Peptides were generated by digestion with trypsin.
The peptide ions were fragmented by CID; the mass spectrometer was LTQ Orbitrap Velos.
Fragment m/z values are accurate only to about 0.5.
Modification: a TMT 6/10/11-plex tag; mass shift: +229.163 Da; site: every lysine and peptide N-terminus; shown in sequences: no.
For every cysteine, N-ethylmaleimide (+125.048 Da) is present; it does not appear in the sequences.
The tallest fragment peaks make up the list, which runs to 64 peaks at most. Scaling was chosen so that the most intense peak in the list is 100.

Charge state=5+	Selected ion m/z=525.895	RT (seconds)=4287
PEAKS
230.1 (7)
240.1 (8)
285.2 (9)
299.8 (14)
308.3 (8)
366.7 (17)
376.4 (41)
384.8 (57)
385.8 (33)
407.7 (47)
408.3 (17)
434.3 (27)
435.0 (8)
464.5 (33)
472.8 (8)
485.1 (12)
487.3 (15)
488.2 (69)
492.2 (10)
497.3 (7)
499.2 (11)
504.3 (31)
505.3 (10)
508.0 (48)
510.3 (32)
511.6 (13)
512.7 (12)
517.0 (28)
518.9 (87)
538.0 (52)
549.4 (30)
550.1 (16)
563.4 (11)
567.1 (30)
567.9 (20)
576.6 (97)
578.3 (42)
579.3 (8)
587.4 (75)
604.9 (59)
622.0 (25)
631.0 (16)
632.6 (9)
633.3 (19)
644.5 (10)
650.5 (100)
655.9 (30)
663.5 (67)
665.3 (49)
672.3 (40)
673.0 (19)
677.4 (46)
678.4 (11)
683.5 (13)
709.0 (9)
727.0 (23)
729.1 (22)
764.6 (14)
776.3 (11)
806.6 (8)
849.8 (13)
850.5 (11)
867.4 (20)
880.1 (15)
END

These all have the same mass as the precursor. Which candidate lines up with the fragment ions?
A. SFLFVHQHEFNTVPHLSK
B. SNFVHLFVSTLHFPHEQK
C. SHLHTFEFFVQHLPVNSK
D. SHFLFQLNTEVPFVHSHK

Candidate B: SNFVHLFVSTLHFPHEQK. How many b and y ions does each candidate match? 5 for A, 28 for B, 8 for C and 2 for D.

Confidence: very strong, 99%
Fragment annotation: 650.5 y14 3+; 587.4 b8 2+ or b13 3+; 604.9 y13 3+; 538.0 b7 2+ or b12 3+; 665.3 b15 3+; 508.0 y6 2+; 407.7 b5 2+; 677.4 b4; 578.3 b3; 376.4 y1; 464.5 b6 2+; 504.3 y2; 567.1 y12 3+; 434.3 y5 2+; 622.0 b9-H2O 2+; 727.0 y10 2+; 729.1 b11-H2O 2+; 867.4 y5; 633.3 y3; 631.0 b9 2+; 487.3 y2-NH3; 880.1 b13 2+; 849.8 y12 2+; 683.5 y9 2+ or y15 3+; 485.1 y10 3+; 678.4 b4 isotope; 776.3 y11 2+; 505.3 y2 isotope; 806.6 b12 2+; 579.3 b3 isotope